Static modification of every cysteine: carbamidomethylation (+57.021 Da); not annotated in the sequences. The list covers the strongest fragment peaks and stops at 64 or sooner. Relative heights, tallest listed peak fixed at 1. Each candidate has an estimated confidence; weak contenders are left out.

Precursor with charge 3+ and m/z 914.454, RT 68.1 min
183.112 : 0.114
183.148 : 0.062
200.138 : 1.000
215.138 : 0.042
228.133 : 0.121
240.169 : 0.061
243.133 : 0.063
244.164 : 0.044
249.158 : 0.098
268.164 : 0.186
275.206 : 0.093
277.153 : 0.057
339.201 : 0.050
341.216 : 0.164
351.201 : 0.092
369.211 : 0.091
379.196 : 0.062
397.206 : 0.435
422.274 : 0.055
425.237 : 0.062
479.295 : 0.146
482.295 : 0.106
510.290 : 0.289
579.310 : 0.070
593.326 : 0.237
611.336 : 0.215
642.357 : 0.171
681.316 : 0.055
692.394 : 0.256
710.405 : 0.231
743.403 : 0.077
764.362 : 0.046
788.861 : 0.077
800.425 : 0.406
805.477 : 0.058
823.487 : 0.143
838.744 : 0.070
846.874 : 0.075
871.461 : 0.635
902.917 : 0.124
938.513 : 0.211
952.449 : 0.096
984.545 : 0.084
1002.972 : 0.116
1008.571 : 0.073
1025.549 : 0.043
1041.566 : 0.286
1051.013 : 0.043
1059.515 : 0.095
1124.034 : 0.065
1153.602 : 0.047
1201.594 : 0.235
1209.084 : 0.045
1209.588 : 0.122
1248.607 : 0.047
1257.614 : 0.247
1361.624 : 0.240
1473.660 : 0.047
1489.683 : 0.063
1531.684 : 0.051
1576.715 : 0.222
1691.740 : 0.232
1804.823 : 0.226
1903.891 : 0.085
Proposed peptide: NIPGLELTVLDSQCCGIAGTYGFKK (confidence 0.99)
Modified residues: only the fixed ones
Elemental formula: C120H193N31O38S2
Bonds covered: 21 of 24
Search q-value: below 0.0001
Stretches of unproven order: N1-I2, G4-L5
Peak labels:
183.112 : 0.114 [?]
183.148 : 0.062 [?]
200.138 : 1.000 [a(2)]
215.138 : 0.042 [LT internal]
228.133 : 0.121 [b(2)]
240.169 : 0.061 [?]
243.133 : 0.063 [LE internal]
244.164 : 0.044 [?]
249.158 : 0.098 [?]
268.164 : 0.186 [IPG internal]
275.206 : 0.093 [y(2)]
277.153 : 0.057 [?]
339.201 : 0.050 [?]
341.216 : 0.164 [?]
351.201 : 0.092 [?]
369.211 : 0.091 [?]
379.196 : 0.062 [?]
397.206 : 0.435 [PGLE internal]
422.274 : 0.055 [y(3)]
425.237 : 0.062 [?]
479.295 : 0.146 [y(4)]
482.295 : 0.106 [?]
510.290 : 0.289 [PGLEL internal]
579.310 : 0.070 [?]
593.326 : 0.237 [?]
611.336 : 0.215 [PGLELT internal]
642.357 : 0.171 [y(5)]
681.316 : 0.055 [y(12) 2+]
692.394 : 0.256 [?]
710.405 : 0.231 [?]
743.403 : 0.077 [y(6)]
764.362 : 0.046 [?]
788.861 : 0.077 [y(14) 2+]
800.425 : 0.406 [y(7)]
805.477 : 0.058 [?]
823.487 : 0.143 [?]
838.744 : 0.070 [y(23) 3+]
846.874 : 0.075 [?]
871.461 : 0.635 [y(8)]
902.917 : 0.124 [y(16) 2+]
938.513 : 0.211 [?]
952.449 : 0.096 [y(17) 2+]
984.545 : 0.084 [y(9)]
1002.972 : 0.116 [y(18) 2+]
1008.571 : 0.073 [?]
1025.549 : 0.043 [?]
1041.566 : 0.286 [y(10)]
1051.013 : 0.043 [?]
1059.515 : 0.095 [y(19) 2+]
1124.034 : 0.065 [y(20) 2+]
1153.602 : 0.047 [?]
1201.594 : 0.235 [y(11)]
1209.084 : 0.045 [y(22) 2+]
1209.588 : 0.122 [y(22) 2+ isotope]
1248.607 : 0.047 [y(23)-H2O 2+]
1257.614 : 0.247 [y(23) 2+]
1361.624 : 0.240 [y(12)]
1473.660 : 0.047 [?]
1489.683 : 0.063 [y(13)]
1531.684 : 0.051 [?]
1576.715 : 0.222 [y(14)]
1691.740 : 0.232 [y(15)]
1804.823 : 0.226 [y(16)]
1903.891 : 0.085 [y(17)]

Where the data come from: The peptides come from proteins digested with trypsin. Acquisition details: instrument Orbitrap Fusion Lumos, fragmentation HCD.